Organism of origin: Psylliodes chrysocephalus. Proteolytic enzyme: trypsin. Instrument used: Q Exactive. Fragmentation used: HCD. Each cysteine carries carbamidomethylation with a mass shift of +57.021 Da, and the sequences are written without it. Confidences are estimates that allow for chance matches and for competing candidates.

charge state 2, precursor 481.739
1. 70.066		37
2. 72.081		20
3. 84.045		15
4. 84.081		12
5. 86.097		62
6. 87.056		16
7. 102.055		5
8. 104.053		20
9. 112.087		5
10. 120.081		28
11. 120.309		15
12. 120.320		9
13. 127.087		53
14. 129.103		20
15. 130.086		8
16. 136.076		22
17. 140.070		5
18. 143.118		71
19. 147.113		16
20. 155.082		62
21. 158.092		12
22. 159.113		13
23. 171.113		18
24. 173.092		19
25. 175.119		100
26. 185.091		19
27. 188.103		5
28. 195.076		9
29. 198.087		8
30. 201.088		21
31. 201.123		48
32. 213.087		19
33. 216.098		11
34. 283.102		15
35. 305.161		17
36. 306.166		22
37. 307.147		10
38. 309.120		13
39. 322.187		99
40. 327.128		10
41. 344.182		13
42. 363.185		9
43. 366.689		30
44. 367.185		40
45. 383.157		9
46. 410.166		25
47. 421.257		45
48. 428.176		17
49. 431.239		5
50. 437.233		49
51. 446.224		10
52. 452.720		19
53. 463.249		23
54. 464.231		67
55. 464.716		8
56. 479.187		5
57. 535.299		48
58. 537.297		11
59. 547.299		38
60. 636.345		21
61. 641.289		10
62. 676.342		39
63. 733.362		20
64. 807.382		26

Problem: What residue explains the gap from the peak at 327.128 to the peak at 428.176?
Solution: The step is 101.048; threonine (T) has residue mass 101.048 and matches it.

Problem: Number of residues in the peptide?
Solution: 8 residues long.

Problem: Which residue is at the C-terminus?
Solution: R, that is, arginine.

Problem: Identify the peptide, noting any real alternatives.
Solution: [-17.0265]-QTNTNVFR, probability 0.99

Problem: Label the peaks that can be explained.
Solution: 72.081 (imm(V)), 84.045 (a1), 87.056 (imm(N)), 112.087 (imm(R-17)), 120.081 (imm(F)), 158.092 (y1-17), 175.119 (y1), 185.091 (a2), 195.076 (b2-18), 213.087 (b2), 305.161 (y2-17), 309.120 (b3-18), 322.187 (y2), 327.128 (b3), 366.689 (y6-18^2), 367.185 (y6-17^2), 410.166 (b4-18), 421.257 (y3), 428.176 (b4), 535.299 (y4), 636.345 (y5), 641.289 (b6), 733.362 (y6-17)

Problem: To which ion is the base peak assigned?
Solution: The ion observed at m/z 175.119 is y1. It represents the last residue (R), charge 1+.